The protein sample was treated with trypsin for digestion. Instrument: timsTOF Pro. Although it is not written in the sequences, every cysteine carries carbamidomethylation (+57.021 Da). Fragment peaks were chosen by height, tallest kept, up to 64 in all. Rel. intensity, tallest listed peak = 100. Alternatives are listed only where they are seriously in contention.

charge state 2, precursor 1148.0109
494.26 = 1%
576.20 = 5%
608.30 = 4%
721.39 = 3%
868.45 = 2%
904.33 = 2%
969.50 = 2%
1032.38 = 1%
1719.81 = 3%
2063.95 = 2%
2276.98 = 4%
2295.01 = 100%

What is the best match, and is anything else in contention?
1. ACTQDPACQFFTFINEAFK | confident, 99%

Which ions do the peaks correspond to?
ion	m/z
parent	2295.01
b_5	576.20
y_5	608.30
y_6	721.39
y_14	1719.81
y_8	969.50
y_17	2063.95
y_7	868.45
b_8	904.33
y_4	494.26
b_9	1032.38

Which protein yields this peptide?
Plasma kallikrein-like (LOC116066932, A0A8C9Y1Z2, Sander lucioperca), residues 157 to 175.

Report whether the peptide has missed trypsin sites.
Missed cleavages: none.